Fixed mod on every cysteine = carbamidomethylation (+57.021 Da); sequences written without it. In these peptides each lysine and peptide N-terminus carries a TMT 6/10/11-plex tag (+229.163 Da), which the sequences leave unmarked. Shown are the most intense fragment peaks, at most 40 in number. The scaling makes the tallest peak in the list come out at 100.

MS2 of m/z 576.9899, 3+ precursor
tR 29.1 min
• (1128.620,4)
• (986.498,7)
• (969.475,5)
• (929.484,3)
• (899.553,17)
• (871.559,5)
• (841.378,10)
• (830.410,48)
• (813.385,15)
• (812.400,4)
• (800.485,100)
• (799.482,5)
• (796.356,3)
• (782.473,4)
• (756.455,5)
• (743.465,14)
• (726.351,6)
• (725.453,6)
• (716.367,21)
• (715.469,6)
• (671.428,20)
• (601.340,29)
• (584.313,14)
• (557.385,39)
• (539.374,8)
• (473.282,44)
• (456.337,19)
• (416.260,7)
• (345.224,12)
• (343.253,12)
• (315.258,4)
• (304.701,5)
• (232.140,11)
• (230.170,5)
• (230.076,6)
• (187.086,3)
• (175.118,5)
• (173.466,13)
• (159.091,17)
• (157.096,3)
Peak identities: 175.118 -> y1 +R | 232.140 -> y2 +G | 345.224 -> y3 +L | 416.260 -> y4 +A | 473.282 -> y5 +G | 601.340 -> y6 +Q | 716.367 -> y7 +D | 830.410 -> y8 +N | 929.484 -> y9 +V | 986.498 -> y10 +G | 343.253 -> b1 +I | 456.337 -> b2 +L | 557.385 -> b3 +T | 743.465 -> b4 +W | 800.485 -> b5 +G | 899.553 -> b6 +V | 1128.620 -> b8 +ND | 584.313 -> y6-NH3 | 812.400 -> y8-H2O | 813.385 -> y8-NH3 | 969.475 -> y10-NH3 | 539.374 -> b3-H2O | 725.453 -> b4-H2O | 782.473 -> b5-H2O | 315.258 -> a1 | 715.469 -> a4 | 871.559 -> a6 | 157.096 -> internal GV | 230.076 -> internal ND | 159.091 -> imm. W | 230.170 -> whole tag
Match: ILTWGVNDQGALGR (confidence 99%)
Mods: only the fixed ones
Monoisotopic mass: 1727.9522 Da
Error: -2.5 ppm
Intensity explained: 88%
Cleavages seen: 13 of 13
Organism: Chaetomium thermophilum
Measured neutral mass: 1727.948 Da

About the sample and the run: Sample source (organism): Thermochaetoides thermophila. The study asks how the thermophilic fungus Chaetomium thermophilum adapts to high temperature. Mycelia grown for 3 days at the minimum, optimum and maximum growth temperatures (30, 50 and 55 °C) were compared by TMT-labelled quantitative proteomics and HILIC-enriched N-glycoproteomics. Sample details: strain: CGMCC 3.17990; material: mycelium; medium: CCM medium; time: 3 days growth; temperature: 30, 50 and 55 °C mixed in one TMT set; fraction: 4. The digestion used trypsin. These are HCD spectra acquired on Q Exactive Plus.